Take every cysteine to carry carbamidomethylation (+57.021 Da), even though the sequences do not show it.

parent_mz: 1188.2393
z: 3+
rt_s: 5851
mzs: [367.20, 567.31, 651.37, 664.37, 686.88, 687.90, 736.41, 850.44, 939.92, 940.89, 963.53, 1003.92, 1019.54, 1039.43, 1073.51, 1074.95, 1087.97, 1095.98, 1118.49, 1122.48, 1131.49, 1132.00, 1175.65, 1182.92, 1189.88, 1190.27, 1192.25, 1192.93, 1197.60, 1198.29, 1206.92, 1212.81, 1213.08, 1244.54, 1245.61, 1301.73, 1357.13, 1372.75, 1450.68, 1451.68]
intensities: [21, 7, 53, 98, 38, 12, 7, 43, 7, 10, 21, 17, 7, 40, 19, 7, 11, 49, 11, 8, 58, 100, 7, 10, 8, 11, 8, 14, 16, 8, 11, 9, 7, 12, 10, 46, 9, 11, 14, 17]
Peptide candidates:
1. EHGNFFDLLSEDTDDREAVAPQLLWPSIYGK (fairly confident, 90%)
Precursor error: -2.6 ppm
Bond coverage: 9 of 30
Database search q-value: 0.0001
Residues the ladder does not order: E1-L9, S10-A18, P21-L23, S27-I28, Y29-K31
Matched peaks:
- 1132.00: b20(2+) isotope
- 664.37: y6
- 1131.49: b20(2+)
- 651.37: y11(2+)
- 1095.98: b19(2+)
- 1301.73: y11
- 850.44: y7
- 686.88: y12(2+)
- 367.20: y3
- 963.53: y8
- 1073.51: b9
- 1372.75: y12
- 1245.61: y22(2+)
- 1357.13: b24(2+)
- 1122.48: b20-18(2+)
- 567.31: y5
- 736.41: y13(2+)

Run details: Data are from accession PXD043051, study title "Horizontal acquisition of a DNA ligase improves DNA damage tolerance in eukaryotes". The sample analysed here came from Adineta vaga. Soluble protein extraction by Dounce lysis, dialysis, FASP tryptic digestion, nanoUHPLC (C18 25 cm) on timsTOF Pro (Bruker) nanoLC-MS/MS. Enzymatic digestion was performed using trypsin. The instrument used was timsTOF Pro.